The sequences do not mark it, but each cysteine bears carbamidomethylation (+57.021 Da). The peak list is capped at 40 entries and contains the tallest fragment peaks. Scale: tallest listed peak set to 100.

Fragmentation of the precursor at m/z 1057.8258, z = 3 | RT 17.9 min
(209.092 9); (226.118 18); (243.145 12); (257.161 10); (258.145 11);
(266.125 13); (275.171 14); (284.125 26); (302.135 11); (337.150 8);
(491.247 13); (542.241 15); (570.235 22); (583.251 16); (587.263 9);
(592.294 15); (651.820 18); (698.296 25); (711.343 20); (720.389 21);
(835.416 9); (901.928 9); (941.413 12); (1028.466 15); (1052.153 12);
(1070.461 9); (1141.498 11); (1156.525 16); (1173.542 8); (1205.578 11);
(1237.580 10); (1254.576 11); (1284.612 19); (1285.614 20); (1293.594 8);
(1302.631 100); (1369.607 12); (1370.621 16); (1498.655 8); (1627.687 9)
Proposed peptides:
1. DSVMHQKDEALDEENKPGGQQDKTSEQK | very high, 99%
Modifications: none
Elemental formula: C128H207N39O53S
Precursor error: +4.2 ppm
Cleavages seen: 18 of 27
Protein match: Microtubule-associated protein 1A (Map1a, Q9QYR6)
Residues: 1369-1396
Stretches of unproven order: D1-V3, M4-H5, N15-K16, G18-Q21, S25-E26, Q27-K28
What each peak is: 243.145 (internal NK) | 257.161 (y2-H2O) | 258.145 (y2-NH3) | 266.125 (internal HQ) | 275.171 (y2) | 284.125 (b3-H2O) | 302.135 (b3) | 491.247 (y4) | 542.241 (a5) | 570.235 (b5) | 583.251 (internal PGGQQD) | 592.294 (y5) | 651.820 (y12(2+)) | 698.296 (b6) | 720.389 (y6) | 835.416 (y7) | 901.928 (y16(2+)) | 941.413 (b8) | 1052.153 (precursor-NH3(3+)) | 1070.461 (b9) | 1141.498 (b10) | 1173.542 (y21(2+)) | 1205.578 (y11) | 1237.580 (y22(2+)) | 1254.576 (b11) | 1284.612 (y12-H2O) | 1285.614 (y12-NH3) | 1302.631 (y12) | 1369.607 (b12) | 1370.621 (b12 iso1) | 1498.655 (b13) | 1627.687 (b14)

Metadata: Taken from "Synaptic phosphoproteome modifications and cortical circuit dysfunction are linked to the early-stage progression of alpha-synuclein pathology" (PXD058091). The analysed material came from Mus musculus. The proteins had been digested by trypsin. Tandem mass spectra were obtained on Orbitrap Fusion Lumos by means of HCD fragmentation.